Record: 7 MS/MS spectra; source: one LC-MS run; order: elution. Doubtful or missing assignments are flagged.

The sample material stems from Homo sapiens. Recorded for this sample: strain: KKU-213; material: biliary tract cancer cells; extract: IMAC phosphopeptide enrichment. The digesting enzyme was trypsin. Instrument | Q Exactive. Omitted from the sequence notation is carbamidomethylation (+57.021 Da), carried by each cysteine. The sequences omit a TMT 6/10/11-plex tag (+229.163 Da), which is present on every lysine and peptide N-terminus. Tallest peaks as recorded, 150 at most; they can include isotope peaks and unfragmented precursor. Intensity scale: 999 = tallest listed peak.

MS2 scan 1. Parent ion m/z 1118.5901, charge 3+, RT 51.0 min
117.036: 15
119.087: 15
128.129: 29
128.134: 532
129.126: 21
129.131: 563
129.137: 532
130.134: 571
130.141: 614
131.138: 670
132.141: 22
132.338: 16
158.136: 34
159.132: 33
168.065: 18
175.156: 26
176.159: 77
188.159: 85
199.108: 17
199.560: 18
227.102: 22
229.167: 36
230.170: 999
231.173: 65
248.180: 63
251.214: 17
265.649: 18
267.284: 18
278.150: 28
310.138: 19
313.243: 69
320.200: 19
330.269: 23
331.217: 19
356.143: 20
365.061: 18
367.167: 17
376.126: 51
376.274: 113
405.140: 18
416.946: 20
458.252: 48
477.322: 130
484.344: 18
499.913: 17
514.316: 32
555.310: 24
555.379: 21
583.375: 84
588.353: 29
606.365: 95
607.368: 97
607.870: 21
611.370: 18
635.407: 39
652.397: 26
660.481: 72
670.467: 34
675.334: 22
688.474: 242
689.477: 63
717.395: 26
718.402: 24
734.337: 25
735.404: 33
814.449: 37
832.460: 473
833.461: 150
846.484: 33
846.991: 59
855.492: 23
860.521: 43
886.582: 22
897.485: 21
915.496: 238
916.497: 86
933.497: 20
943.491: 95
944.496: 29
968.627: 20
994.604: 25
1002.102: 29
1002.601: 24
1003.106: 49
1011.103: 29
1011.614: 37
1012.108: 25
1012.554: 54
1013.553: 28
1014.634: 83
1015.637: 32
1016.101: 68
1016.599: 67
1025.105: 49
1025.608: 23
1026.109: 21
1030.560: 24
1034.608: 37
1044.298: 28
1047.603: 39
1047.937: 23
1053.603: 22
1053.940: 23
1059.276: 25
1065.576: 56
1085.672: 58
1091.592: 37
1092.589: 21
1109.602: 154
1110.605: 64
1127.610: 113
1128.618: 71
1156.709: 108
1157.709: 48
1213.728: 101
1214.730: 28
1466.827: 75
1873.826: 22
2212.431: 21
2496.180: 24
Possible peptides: {"TKPTQAAGPSS(+79.97)PQKPPT(+79.97)PEETK": "fair, 80%", "TKPTQAAGPS(+79.97)SPQKPPT(+79.97)PEETK": "speculative, 20%"}
The doubt is over which residue is modified.
Marked peaks under the best match: 230.170 whole tag; 131.138 reporter ion; 130.141 reporter ion; 130.134 reporter ion; 129.131 reporter ion; 129.137 reporter ion; 128.134 reporter ion; 832.460 y5; 688.474 b2; 915.496 y6-H3PO4; 1109.602 y8-H3PO4; 833.461 y5 isotope; 477.322 y2; 376.274 y1; 1156.709 b7; 1213.728 b8; 607.368 b8++; 606.365 y3; 916.497 y6-H3PO4 isotope; 583.375 int(PQK); 1014.634 b5; 1466.827 b11-H3PO4; 660.481 a2; 231.173 whole tag isotope; 1110.605 y8-H3PO4 isotope; 689.477 b2 isotope; 846.991 b13-H3PO4++ isotope; 1085.672 b6; 1065.576 b14-NH3++; 1012.554 y7-H3PO4; 376.126 int(PPT(+79.97)); 1025.105 b14-H3PO4++; 1157.709 b7 isotope; 458.252 y6-H3PO4++; 814.449 y5-H2O; 670.467 b2-H2O; 735.404 y4; 846.484 b13-H3PO4++; 1015.637 b5 isotope; 588.353 y3-H2O; 128.129 reporter ion; 1214.730 b8 isotope; 1013.553 y7-H3PO4 isotope; 717.395 y4-H2O; 555.310 y8-H3PO4++; 718.402 y4-H2O isotope; 1025.608 b14-H3PO4++ isotope; 132.141 reporter ion isotope; 227.102 int(PE); 886.582 b4; 1026.109 b14-H3PO4++ 2nd isotope; 129.126 reporter ion; 607.870 b8++ isotope; 356.143 int(PEE); 331.217 b1; 199.108 int(PT)

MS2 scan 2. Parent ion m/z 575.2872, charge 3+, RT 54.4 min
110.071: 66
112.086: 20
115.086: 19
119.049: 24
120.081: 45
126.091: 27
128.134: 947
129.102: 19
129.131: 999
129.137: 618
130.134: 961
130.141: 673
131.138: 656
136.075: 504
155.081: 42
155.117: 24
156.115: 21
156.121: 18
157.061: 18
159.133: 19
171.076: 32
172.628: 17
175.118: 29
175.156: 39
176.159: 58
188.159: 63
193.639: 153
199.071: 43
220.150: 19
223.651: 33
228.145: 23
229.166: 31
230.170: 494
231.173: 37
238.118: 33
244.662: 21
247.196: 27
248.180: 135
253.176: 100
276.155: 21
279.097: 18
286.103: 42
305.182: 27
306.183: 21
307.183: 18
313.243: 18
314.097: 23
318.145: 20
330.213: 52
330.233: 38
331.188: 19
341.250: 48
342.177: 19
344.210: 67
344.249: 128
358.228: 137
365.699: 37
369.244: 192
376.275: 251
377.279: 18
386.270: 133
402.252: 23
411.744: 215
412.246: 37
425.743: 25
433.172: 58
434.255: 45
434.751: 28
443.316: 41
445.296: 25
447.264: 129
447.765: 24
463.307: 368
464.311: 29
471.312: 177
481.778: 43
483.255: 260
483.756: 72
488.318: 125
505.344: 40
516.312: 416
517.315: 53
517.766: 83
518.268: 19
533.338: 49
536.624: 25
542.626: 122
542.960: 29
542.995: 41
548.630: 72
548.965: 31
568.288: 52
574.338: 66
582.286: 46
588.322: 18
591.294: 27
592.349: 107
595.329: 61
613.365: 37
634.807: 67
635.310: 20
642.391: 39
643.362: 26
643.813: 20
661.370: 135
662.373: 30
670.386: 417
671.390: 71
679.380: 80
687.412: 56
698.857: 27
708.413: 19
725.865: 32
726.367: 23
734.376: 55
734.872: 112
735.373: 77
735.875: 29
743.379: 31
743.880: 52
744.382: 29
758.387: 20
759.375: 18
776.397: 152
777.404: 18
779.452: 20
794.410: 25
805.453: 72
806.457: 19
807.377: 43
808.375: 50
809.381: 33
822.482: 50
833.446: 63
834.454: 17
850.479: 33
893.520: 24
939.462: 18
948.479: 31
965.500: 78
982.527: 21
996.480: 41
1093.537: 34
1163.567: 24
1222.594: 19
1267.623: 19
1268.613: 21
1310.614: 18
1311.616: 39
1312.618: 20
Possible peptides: {"RFPGYDS(+79.97)ESK": "firm, 99%"}
Marked peaks: 129.131 reporter ion; 130.134 reporter ion; 128.134 reporter ion; 130.141 reporter ion; 131.138 reporter ion; 129.137 reporter ion; 136.075 Y immonium; 230.170 whole tag; 670.386 b4-NH3; 516.312 b2-NH3; 463.307 y2; 483.255 b6++; 376.275 y1; 193.639 b1++; 776.397 y5-H3PO4; 661.370 y4-H3PO4; 386.270 b1; 542.626 prec-H3PO4+++; 592.349 y3; 517.766 b7-H3PO4++; 965.500 b6; 483.756 b6++ isotope; 671.390 b4-NH3 isotope; 344.210 b4++; 574.338 y3-H2O; 833.446 b5-NH3; 433.172 int(PGYD); 687.412 b4; 517.315 b2-NH3 isotope; 822.482 a5; 533.338 b2; 582.286 b8-H3PO4++; 120.081 F immonium; 155.081 int(PG); 996.480 y7-H3PO4; 505.344 a2; 613.365 b3-NH3; 231.173 whole tag isotope; 1093.537 y8-H3PO4; 850.479 b5; 948.479 b6-NH3; 662.373 y4-H3PO4 isotope; 464.311 y2 isotope; 542.960 prec-H3PO4+++ isotope; 445.296 y2-H2O; 425.743 b5++; 1163.567 b8-H3PO4; 112.086 R-NH3 immonium; 318.145 int(PGY); 518.268 b7-H3PO4++ isotope; 331.188 y4-H3PO4++; 279.097 int(YD); 777.404 y5-H3PO4 isotope; 377.279 y1 isotope; 939.462 y6-H3PO4; 834.454 b5-NH3 isotope

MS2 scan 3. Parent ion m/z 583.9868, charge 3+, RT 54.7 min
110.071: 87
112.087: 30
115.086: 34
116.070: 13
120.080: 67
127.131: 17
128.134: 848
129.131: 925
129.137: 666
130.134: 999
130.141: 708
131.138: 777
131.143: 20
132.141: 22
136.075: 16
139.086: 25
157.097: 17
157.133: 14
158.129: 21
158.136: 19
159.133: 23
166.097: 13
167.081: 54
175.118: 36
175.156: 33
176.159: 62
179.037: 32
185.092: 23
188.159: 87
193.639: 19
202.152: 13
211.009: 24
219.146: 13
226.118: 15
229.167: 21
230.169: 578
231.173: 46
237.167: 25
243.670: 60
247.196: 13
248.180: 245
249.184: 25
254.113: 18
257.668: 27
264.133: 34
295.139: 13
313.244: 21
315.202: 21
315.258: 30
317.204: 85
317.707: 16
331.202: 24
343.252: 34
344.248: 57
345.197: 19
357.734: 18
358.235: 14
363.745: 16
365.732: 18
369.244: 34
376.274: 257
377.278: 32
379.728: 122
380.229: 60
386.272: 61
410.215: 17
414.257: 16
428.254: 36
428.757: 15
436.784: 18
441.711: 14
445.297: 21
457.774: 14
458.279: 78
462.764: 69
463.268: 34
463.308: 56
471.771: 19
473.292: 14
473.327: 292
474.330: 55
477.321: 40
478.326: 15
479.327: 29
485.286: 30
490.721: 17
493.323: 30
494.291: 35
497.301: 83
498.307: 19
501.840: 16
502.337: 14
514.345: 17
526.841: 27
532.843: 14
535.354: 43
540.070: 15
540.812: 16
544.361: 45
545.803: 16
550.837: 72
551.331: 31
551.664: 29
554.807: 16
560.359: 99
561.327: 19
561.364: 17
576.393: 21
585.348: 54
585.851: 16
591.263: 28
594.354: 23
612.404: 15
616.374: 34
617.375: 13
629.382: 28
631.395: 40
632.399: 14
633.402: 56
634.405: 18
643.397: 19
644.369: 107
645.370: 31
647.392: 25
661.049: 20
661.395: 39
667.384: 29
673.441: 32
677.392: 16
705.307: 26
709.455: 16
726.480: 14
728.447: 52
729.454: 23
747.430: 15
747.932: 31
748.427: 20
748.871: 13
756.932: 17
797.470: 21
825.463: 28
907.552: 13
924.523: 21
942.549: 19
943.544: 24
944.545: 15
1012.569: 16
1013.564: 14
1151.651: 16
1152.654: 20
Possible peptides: {"RQFPPS(+79.97)PSAPK": "firm, 99%"}
Marked peaks: 130.134 reporter ion; 129.131 reporter ion; 128.134 reporter ion; 131.138 reporter ion; 130.141 reporter ion; 129.137 reporter ion; 230.169 whole tag; 473.327 y2; 376.274 y1; 379.728 b4++; 644.369 b3-NH3; 497.301 b2-NH3; 462.764 b6-H3PO4++; 120.080 F immonium; 386.272 b1; 380.229 b4++ isotope; 633.402 a3; 474.330 y2 isotope; 728.447 y5; 231.173 whole tag isotope; 544.361 y3; 631.395 y4; 661.395 b3; 428.254 b5++; 463.268 b6-H3PO4++ isotope; 377.278 y1 isotope; 645.370 b3-NH3 isotope; 112.087 R-NH3 immonium; 257.668 b2++; 237.167 y2++; 331.202 b3++; 729.454 y5 isotope; 132.141 reporter ion isotope; 924.523 b6-H3PO4; 797.470 y6-H3PO4; 131.143 reporter ion; 193.639 b1++; 498.307 b2-NH3 isotope; 634.405 a3 isotope; 127.131 reporter ion; 554.807 b8-H3PO4++; 428.757 b5++ isotope; 632.399 y4 isotope

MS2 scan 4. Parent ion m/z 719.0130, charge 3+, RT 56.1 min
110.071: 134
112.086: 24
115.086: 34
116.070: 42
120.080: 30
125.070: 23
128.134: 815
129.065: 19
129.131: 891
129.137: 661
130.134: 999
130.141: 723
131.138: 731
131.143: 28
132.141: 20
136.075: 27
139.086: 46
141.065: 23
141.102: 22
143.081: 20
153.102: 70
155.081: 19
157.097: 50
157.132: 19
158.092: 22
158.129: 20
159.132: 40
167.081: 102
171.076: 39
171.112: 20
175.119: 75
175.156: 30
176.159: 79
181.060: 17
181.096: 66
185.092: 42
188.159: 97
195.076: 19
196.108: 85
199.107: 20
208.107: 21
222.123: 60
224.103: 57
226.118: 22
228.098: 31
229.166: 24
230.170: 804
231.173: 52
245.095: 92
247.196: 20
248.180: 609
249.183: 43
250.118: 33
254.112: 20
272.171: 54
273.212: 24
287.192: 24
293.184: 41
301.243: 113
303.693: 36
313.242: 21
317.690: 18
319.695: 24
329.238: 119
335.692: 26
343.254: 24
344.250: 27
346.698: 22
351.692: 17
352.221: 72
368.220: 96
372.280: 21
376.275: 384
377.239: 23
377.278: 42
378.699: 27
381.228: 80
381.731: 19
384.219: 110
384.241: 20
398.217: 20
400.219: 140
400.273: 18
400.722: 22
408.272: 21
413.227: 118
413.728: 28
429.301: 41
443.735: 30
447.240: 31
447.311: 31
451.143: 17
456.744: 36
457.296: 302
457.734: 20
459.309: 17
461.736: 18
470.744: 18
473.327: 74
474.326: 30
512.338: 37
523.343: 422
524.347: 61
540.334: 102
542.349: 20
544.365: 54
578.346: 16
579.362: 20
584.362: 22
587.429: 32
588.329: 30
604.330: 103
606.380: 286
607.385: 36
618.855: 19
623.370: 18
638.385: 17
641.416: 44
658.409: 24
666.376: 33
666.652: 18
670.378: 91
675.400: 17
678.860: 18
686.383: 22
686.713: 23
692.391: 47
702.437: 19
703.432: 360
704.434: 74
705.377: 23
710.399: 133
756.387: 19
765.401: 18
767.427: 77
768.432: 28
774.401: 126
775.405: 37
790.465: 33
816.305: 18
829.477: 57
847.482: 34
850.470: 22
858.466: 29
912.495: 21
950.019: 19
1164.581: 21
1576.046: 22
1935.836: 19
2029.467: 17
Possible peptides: {"VQM(+15.99)TSPSSTGS(+79.97)PM(+15.99)FK": "fair, 80%", "VQM(+15.99)TS(+79.97)PSSTGSPM(+15.99)FK": "speculative, 15%"}
The doubt is over which residue is modified.
Marked peaks under the best match: 130.134 reporter ion; 129.131 reporter ion; 128.134 reporter ion; 230.170 whole tag; 131.138 reporter ion; 130.141 reporter ion; 129.137 reporter ion; 523.343 y2; 376.275 y1; 703.432 y4-CH4SO; 457.296 b2; 606.380 y3-CH4SO; 774.401 b5-H2O; 329.238 b1; 301.243 a1; 384.219 y4++; 604.330 b3; 540.334 b3-CH4SO; 670.378 y3; 767.427 y4; 704.434 y4-CH4SO isotope; 352.221 y4-CH4SO++; 524.347 y2 isotope; 231.173 whole tag isotope; 377.278 y1 isotope; 429.301 a2; 775.405 b5-H2O isotope; 607.385 y3-CH4SO isotope; 303.693 y3-CH4SO++; 447.240 y6-H3PO4++; 120.080 F immonium; 131.143 reporter ion; 768.432 y4 isotope; 335.692 y3++; 705.377 b4; 912.495 b7-CH4SO; 1164.581 b9; 132.141 reporter ion isotope

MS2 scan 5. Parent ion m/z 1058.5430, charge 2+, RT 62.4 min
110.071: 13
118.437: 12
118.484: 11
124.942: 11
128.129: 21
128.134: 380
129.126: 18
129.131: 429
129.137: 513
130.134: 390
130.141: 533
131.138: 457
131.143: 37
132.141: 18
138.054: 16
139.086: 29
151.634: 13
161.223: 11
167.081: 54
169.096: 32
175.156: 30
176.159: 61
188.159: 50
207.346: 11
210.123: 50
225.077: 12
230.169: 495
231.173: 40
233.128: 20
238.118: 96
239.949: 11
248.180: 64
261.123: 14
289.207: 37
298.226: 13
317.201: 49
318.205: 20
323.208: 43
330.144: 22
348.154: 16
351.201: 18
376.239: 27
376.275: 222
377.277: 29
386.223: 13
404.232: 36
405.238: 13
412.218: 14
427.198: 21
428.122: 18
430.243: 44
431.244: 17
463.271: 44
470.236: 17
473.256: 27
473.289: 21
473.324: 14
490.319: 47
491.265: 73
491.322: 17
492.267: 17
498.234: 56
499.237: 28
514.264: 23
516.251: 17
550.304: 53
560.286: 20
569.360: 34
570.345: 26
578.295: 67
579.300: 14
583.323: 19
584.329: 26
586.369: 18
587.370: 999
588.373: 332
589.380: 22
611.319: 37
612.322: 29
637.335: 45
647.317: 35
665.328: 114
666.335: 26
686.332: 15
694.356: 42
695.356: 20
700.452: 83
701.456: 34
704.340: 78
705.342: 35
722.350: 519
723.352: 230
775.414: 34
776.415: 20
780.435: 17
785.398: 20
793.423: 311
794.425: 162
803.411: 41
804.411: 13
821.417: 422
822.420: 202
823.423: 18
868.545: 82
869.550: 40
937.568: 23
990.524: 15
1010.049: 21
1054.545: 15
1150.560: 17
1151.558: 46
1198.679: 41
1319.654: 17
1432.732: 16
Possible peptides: {"SSSSSGVPYS(+79.97)PAIPNK": "firm, 98%"}
Marked peaks: 587.370 y3; 130.141 reporter ion; 722.350 b6; 129.137 reporter ion; 230.169 whole tag; 131.138 reporter ion; 129.131 reporter ion; 821.417 b7; 130.134 reporter ion; 128.134 reporter ion; 588.373 y3 isotope; 793.423 a7; 723.352 b6 isotope; 376.275 y1; 822.420 b7 isotope; 794.425 a7 isotope; 665.328 b5; 700.452 y4; 868.545 y6; 704.340 b6-H2O; 491.265 b3; 578.295 b4; 550.304 a4; 317.201 b1; 490.319 y2; 637.335 a5; 463.271 a3; 694.356 a6; 803.411 b7-H2O; 869.550 y6 isotope; 231.173 whole tag isotope; 131.143 reporter ion; 289.207 a1; 404.232 b2; 705.342 b6-H2O isotope; 647.317 b5-H2O; 569.360 y3-H2O; 701.456 y4 isotope; 169.096 int(PA); 377.277 y1 isotope; 473.256 b3-H2O; 376.239 a2; 570.345 y3-NH3; 666.335 b5 isotope; 937.568 y7-H3PO4; 589.380 y3 2nd isotope; 473.289 y2-NH3; 128.129 reporter ion; 318.205 b1 isotope; 233.128 int(PY-CO); 560.286 b4-H2O; 695.356 a6 isotope; 129.126 reporter ion; 132.141 reporter ion isotope; 823.423 b7 2nd isotope; 428.122 int(PYS(+79.97)); 1150.560 b10-H3PO4; 491.322 y2 isotope; 492.267 b3 isotope; 261.123 int(PY); 579.300 b4 isotope; 804.411 b7-H2O isotope; 405.238 b2 isotope; 386.223 b2-H2O

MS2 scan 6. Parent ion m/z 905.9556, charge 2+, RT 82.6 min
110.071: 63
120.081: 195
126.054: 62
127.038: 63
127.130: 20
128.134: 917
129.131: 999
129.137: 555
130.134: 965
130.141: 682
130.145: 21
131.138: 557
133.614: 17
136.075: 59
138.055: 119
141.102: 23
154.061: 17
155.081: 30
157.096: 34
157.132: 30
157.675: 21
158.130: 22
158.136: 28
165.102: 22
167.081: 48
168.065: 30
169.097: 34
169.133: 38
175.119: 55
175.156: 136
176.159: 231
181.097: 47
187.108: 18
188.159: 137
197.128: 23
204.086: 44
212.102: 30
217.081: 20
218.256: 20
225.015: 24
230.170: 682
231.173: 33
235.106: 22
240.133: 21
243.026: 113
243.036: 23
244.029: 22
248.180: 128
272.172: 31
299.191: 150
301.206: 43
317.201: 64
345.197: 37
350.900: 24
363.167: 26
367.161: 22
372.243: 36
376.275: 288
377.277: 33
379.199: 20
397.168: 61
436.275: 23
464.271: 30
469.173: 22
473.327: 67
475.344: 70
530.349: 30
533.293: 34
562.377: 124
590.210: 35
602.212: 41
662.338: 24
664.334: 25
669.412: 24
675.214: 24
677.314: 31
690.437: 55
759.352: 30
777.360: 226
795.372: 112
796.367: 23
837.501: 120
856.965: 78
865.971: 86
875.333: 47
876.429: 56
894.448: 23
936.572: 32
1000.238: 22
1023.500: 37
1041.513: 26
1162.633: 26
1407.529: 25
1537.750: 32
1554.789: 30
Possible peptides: {"SFS(+79.97)EDVFQSVK": "good, 90%", "S(+79.97)FSEDVFQSVK": "speculative, 5%"}
The doubt is over which residue is modified.
Marked peaks under the best match: 129.131 reporter ion; 130.134 reporter ion; 128.134 reporter ion; 130.141 reporter ion; 230.170 whole tag; 131.138 reporter ion; 129.137 reporter ion; 376.275 y1; 777.360 b5-H3PO4; 120.081 F immonium; 562.377 y3; 837.501 y5; 856.965 prec-H3PO4++; 475.344 y2; 317.201 b1; 876.429 b6-H3PO4; 690.437 y4; 875.333 b5; 1023.500 b7-H3PO4; 533.293 b3-H3PO4; 231.173 whole tag isotope; 377.277 y1 isotope; 936.572 y6; 464.271 b2; 363.167 int(FQS); 1162.633 y8-H2O; 662.338 b4-H3PO4; 436.275 a2; 130.145 reporter ion; 127.130 reporter ion

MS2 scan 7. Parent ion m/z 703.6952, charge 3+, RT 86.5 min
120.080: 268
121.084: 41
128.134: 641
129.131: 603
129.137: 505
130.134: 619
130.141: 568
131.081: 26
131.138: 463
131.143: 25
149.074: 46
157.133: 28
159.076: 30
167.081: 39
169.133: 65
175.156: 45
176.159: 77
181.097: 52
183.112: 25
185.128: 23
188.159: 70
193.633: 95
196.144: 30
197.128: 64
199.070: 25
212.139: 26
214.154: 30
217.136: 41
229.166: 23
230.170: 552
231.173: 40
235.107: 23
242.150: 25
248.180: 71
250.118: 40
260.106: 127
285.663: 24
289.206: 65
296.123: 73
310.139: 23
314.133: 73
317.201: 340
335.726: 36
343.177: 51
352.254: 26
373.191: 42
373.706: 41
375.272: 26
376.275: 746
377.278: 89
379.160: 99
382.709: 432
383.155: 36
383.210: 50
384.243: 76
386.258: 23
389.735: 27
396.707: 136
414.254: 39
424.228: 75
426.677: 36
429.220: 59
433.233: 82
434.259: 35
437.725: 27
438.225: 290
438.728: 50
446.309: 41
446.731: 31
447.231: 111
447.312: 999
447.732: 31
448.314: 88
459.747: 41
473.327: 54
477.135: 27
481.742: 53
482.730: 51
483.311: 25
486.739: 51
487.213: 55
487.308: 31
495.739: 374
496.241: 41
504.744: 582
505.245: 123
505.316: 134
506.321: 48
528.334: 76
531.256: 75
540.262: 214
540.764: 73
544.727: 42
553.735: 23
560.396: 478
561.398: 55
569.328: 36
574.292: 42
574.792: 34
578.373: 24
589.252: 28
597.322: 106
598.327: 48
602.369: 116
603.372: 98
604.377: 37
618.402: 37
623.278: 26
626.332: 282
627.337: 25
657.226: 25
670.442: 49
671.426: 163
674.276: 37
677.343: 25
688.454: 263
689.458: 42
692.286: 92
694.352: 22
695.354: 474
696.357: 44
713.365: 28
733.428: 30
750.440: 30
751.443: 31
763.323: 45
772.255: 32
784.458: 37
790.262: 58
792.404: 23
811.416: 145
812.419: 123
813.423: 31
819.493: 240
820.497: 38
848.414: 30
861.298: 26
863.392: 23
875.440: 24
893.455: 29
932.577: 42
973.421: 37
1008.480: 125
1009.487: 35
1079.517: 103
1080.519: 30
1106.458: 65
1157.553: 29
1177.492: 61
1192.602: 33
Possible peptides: {"SPPDS(+79.97)PTDALMQLAK": "good, 95%"}
Marked peaks: 447.312 y2; 376.275 y1; 128.134 reporter ion; 130.134 reporter ion; 129.131 reporter ion; 130.141 reporter ion; 230.170 whole tag; 129.137 reporter ion; 560.396 y3; 695.354 b5-H3PO4; 131.138 reporter ion; 317.201 b1; 626.332 b4; 688.454 y4; 819.493 y5; 671.426 y4-NH3; 260.106 int(MQ); 1008.480 b8-H3PO4; 1079.517 b9-H3PO4; 377.278 y1 isotope; 448.314 y2 isotope; 314.133 int(PTD); 296.123 int(PTD-H2O); 289.206 a1; 1106.458 b8; 1177.492 b9; 561.398 y3 isotope; 670.442 y4-H2O; 696.357 b5-H3PO4 isotope; 689.458 y4 isotope; 373.191 int(LMQ); 932.577 y6; 231.173 whole tag isotope; 414.254 b2; 820.497 y5 isotope; 973.421 b7-H2O; 1009.487 b8-H3PO4 isotope; 1192.602 b10-H3PO4; 1080.519 b9-H3PO4 isotope; 848.414 y13++; 214.154 int(QL-CO); 893.455 b7-H3PO4; 157.133 int(AL-CO); 477.135 int(PPDS(+79.97)); 131.143 reporter ion; 483.311 a3; 627.337 b4 isotope; 242.150 int(QL); 386.258 a2; 310.139 int(PPD); 185.128 int(AL); 792.404 b6-H3PO4